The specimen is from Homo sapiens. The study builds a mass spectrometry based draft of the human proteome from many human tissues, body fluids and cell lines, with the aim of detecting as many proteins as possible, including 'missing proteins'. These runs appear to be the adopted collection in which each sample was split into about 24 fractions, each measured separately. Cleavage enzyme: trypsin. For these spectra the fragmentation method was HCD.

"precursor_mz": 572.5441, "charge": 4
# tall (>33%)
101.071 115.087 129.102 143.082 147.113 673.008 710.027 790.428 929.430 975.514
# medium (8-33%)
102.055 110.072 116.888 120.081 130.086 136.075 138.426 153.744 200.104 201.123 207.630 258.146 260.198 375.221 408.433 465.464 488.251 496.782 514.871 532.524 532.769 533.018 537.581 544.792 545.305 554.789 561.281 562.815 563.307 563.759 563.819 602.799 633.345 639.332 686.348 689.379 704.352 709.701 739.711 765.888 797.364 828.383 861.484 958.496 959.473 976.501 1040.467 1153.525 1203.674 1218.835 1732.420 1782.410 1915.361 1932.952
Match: AAQTAERLDQDINATKADVEK (almost certain)
PTMs: none
Formula: C94H159N29O37
Theoretical neutral mass: 2286.1452 Da
Precursor error: +0.9 ppm
Share of listed intensity explained: 48%
Backbone bonds with an ion: 11 of 20
Protein's organism: Homo sapiens
Fragment assignments:
| m/z | ion |
|---|---|
| 115.087 | a2 |
| 129.102 | y1-H2O |
| 147.113 | y1 |
| 143.082 | b2 |
| 975.514 | y9 |
| 101.071 | Imm-Q |
| 673.008 | y18^3 |
| 790.428 | y7 |
| 130.086 | y1-NH3 |
| 639.332 | y17^3 |
| 561.281 | y5 |
| 958.496 | y17^2 |
| 861.484 | y8 |
| 488.251 | y9^2 |
| 102.055 | Imm-E |
| 258.146 | y2-H2O |
| 375.221 | y3 |
| 689.379 | y6 |
| 544.792 | y10^2 |